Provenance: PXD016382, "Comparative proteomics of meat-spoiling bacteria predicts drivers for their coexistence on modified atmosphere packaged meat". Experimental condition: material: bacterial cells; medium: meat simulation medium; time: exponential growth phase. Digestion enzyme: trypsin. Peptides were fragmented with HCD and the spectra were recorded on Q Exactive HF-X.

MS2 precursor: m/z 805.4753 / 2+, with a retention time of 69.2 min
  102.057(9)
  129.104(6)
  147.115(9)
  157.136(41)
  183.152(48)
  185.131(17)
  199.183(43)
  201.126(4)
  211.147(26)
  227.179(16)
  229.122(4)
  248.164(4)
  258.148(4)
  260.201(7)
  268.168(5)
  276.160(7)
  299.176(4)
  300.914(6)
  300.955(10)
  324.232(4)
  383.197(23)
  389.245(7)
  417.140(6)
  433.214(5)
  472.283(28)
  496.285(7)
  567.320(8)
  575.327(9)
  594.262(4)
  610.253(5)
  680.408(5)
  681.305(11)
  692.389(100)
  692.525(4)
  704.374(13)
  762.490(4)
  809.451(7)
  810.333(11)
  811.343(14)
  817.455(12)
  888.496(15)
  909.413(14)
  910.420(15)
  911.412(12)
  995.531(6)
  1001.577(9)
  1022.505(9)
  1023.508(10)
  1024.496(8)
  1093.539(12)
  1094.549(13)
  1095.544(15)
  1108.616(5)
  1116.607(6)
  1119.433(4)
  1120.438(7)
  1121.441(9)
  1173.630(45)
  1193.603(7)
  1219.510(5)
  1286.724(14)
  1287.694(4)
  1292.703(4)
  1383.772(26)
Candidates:
1. IIPLGDLAIEWIEK, probability 0.99
Calculated monoisotopic mass: 1608.9127 Da | Mass error: +14.5 ppm | Bond coverage: 12 of 13 | Measured neutral mass: 1608.936 Da
Assigned peaks:
  102.057(9) imm. E
  129.104(6) y1-H2O
  147.115(9) y1
  157.136(41) internal LA-CO
  183.152(48) internal IP-CO
  185.131(17) internal LA
  199.183(43) a2
  201.126(4) internal DL-CO
  211.147(26) internal IP
  227.179(16) b2
  229.122(4) internal DL
  248.164(4) none
  258.148(4) y2-H2O
  260.201(7) none
  268.168(5) internal PLG
  276.160(7) y2
  299.176(4) none
  300.914(6) none
  300.955(10) none
  324.232(4) b3
  383.197(23) internal PLGD
  389.245(7) y3
  417.140(6) none
  433.214(5) none
  472.283(28) none
  496.285(7) internal PLGDL
  567.320(8) internal PLGDLA
  575.327(9) y4
  594.262(4) none
  610.253(5) none
  680.408(5) none
  681.305(11) none
  692.389(100) y12 2+
  692.525(4) none
  704.374(13) y5
  762.490(4) none
  809.451(7) none
  810.333(11) none
  811.343(14) none
  817.455(12) y6
  888.496(15) y7
  909.413(14) none
  910.420(15) none
  911.412(12) none
  995.531(6) none
  1001.577(9) y8
  1022.505(9) none
  1023.508(10) none
  1024.496(8) none
  1093.539(12) none
  1094.549(13) none
  1095.544(15) none
  1108.616(5) none
  1116.607(6) y9
  1119.433(4) none
  1120.438(7) none
  1121.441(9) none
  1173.630(45) y10
  1193.603(7) none
  1219.510(5) none
  1286.724(14) y11
  1287.694(4) none
  1292.703(4) none
  1383.772(26) y12